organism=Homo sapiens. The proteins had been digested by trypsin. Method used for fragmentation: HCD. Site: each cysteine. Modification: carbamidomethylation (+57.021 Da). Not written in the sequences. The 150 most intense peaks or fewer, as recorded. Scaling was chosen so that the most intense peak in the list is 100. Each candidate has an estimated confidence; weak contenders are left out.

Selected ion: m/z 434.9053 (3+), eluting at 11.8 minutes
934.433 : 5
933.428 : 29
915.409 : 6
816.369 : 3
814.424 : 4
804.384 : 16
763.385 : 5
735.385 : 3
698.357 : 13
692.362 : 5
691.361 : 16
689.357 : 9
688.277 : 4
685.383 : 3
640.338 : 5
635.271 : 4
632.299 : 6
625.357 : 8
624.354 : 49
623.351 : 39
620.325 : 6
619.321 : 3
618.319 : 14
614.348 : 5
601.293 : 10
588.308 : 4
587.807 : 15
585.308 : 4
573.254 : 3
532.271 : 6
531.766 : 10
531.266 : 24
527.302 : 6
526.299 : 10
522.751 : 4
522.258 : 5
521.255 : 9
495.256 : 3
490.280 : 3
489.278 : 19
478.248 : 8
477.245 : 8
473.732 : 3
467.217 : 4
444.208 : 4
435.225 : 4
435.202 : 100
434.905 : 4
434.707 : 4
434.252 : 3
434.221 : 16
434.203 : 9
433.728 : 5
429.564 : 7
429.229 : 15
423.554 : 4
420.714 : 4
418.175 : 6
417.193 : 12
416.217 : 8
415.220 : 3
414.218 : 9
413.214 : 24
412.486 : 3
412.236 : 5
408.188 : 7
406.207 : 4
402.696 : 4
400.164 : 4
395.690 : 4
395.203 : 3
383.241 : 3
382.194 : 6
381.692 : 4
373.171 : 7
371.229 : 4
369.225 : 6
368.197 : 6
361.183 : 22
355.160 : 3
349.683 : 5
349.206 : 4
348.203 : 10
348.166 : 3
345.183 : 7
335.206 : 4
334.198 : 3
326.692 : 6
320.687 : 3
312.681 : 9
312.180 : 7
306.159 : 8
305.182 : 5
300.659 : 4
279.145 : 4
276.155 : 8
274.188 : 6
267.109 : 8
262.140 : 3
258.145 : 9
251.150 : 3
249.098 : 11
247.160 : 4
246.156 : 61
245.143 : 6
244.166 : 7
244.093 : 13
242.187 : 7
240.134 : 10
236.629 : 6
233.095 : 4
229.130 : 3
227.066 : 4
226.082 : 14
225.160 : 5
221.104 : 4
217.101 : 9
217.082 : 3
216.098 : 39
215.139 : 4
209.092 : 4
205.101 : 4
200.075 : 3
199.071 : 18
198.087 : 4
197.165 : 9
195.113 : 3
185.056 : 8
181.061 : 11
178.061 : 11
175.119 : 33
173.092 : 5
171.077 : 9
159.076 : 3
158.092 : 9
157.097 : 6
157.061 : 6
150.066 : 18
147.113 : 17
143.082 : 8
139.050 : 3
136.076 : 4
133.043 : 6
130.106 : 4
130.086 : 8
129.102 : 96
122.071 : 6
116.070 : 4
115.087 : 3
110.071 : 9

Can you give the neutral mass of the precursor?
Taking the proton mass 1.00728 off the m/z and then multiplying by 3 gives 1301.694 Da.

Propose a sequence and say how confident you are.
1. KLKEDAEKDAR: 0.99

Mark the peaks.
m/z 175.119: y1
m/z 246.156: y2
m/z 361.183: y3
m/z 489.278: y4
m/z 245.143: y4^2+
m/z 618.319: y5
m/z 689.357: y6
m/z 345.183: y6^2+
m/z 804.384: y7
m/z 402.696: y7^2+
m/z 933.428: y8
m/z 467.217: y8^2+
m/z 531.266: y9^2+
m/z 587.807: y10^2+
m/z 242.187: b2
m/z 614.348: b5
m/z 685.383: b6
m/z 814.424: b7
m/z 158.092: y1-NH3
m/z 229.130: y2-NH3
m/z 236.629: y4-NH3^2+
m/z 601.293: y5-NH3
m/z 300.659: y5-H2O^2+
m/z 915.409: y8-H2O
m/z 522.751: y9-NH3^2+
m/z 225.160: b2-NH3
m/z 429.229: prec-NH3^3+
m/z 434.905: prec^3+
m/z 355.160: int(KED-H2O)
m/z 371.229: int(LKE)
m/z 373.171: int(KED)
m/z 444.208: int(KEDA)
m/z 247.160: y2 isotope
m/z 429.564: prec-NH3^3+ isotope
m/z 490.280: y4 isotope
m/z 531.766: y9^2+ isotope
m/z 532.271: y9^2+ 2nd isotope
m/z 588.308: y10^2+ isotope
m/z 619.321: y5 isotope
m/z 934.433: y8 isotope

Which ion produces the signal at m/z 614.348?
m/z 614.348 is assigned as b5, that is, the first 5 residues (KLKED), charge 1+.

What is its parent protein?
Guanine nucleotide-binding protein G(t) subunit alpha-1 (GNAT1, P11488), residues 18 to 28.

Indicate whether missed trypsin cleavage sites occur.
n = 3; after K1, K3 and K8.